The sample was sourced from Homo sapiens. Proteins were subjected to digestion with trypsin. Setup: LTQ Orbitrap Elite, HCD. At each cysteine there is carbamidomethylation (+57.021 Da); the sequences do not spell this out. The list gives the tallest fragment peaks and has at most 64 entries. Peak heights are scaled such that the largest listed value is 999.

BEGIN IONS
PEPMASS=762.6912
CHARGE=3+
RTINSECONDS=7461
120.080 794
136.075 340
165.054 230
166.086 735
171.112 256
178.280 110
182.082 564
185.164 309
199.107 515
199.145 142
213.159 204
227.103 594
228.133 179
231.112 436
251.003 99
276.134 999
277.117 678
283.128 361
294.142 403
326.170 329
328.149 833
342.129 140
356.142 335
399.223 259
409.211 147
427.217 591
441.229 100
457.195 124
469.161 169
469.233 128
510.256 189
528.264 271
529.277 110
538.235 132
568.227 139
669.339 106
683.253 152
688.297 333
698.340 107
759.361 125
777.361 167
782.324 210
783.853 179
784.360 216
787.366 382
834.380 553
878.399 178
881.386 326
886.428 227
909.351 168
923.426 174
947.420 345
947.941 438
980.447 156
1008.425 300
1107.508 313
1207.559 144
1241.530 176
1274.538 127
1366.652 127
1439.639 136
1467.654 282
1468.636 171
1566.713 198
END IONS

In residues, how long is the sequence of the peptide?
Number of residues: 20.

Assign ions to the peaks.
120.08 → Imm-F
166.09 → y1
171.11 → a2
199.11 → b2
276.13 → y2-H2O
277.12 → y2-NH3
294.14 → y2
326.17 → PEV internal
328.15 → b3
342.13 → EDP internal
399.22 → a4
409.21 → b4-H2O
427.22 → b4
510.26 → b5-H2O
528.26 → b5
688.30 → b6
787.37 → b7
834.38 → b15++
886.43 → b8
947.42 → b17++

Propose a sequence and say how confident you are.
TPEVTCVVVDVSHEDPEVQF (prob. 99%)

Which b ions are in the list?
b2, b3, b4, b5, b6, b7, b8, b15 and b17.

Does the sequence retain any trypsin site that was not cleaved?
No.

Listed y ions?
y1 and y2.